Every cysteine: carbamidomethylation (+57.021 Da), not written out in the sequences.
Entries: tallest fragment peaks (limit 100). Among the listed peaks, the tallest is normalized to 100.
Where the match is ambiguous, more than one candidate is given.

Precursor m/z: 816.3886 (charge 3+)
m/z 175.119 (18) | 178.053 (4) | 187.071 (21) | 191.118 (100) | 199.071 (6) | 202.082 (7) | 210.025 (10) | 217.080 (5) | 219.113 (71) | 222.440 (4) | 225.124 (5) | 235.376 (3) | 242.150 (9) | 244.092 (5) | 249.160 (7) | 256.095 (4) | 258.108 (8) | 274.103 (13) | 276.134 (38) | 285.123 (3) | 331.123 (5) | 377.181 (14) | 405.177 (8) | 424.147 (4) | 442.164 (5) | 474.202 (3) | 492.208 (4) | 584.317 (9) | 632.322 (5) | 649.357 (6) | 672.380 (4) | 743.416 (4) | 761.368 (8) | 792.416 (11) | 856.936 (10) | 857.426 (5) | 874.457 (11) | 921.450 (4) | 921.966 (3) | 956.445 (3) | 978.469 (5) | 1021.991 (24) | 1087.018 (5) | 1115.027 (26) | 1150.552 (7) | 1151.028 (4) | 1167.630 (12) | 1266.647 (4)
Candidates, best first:
#1 FAGESNEESTLDYLLENFGRR: near certain
Mods: none
Molecular formula: C106H159N29O38
Theoretical neutral mass: 2446.1401 Da
Explained intensity: 84%
Bonds covered: 11 of 20
Protein match: Uncharacterized protein (LtaPh_2117000, A0A640KFB9)
Location: 452-472
Protein's organism: Leishmania tarentolae
Peaks accounted for: 175.119 [y(1)]; 649.357 [y(5)]; 1167.630 [y(9)]; 584.317 [y(9)++]; 792.416 [y(13)++]; 856.936 [y(14)++]; 921.450 [y(15)++]; 978.469 [y(16)++]; 1021.991 [y(17)++]; 1115.027 [y(19)++]; 1150.552 [y(20)++]; 219.113 [b(2)]; 276.134 [b(3)]; 405.177 [b(4)]; 492.208 [b(5)]; 632.322 [y(5)-NH3]; 761.368 [y(6)-NH3]; 874.457 [y(7)-NH3]; 474.202 [b(5)-H2O]; 191.118 [a(2)]; 377.181 [a(4)]; 187.071 [int(GE)]; 199.071 [int(ES-H2O)]; 202.082 [int(SN)]; 217.080 [int(ES)]; 244.092 [int(NE)]; 256.095 [int(GES-H2O)]; 258.108 [int(AGE)]; 274.103 [int(GES)]; 331.123 [int(ESN)]

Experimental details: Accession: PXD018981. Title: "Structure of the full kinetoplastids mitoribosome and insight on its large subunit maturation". The study covers Leishmania tarentolae and Trypanosoma cruzi cruzi. Protease: trypsin. These are HCD spectra acquired on Q Exactive.